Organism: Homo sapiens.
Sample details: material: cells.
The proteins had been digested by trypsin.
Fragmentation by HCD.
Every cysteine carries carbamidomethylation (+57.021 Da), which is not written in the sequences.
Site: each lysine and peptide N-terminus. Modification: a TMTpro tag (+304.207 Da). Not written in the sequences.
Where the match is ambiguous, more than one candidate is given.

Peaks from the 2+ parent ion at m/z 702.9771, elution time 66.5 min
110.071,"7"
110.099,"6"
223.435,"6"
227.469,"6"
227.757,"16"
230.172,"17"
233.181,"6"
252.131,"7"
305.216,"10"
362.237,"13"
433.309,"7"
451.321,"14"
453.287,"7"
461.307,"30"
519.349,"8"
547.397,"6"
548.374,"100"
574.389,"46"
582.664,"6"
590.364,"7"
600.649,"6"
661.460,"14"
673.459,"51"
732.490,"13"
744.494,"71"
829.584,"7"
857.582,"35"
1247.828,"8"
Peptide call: GVLVALPK
Match confidence: 99%
Also possible: nothing close
PTMs: only the fixed ones; Cleavages seen: 7 of 7; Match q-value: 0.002; Precursor neutral mass: 1403.940 Da; Residues whose order the peaks leave open: none
Identified fragments:
451.321  y1 +K
548.374  y2 +P
661.460  y3 +L
732.490  y4 +A
362.237  b1 +G
461.307  b2 +V
574.389  b3 +L
673.459  b4 +V
744.494  b5 +A
857.582  b6 +L
433.309  a2
829.584  a6
305.216  intact tag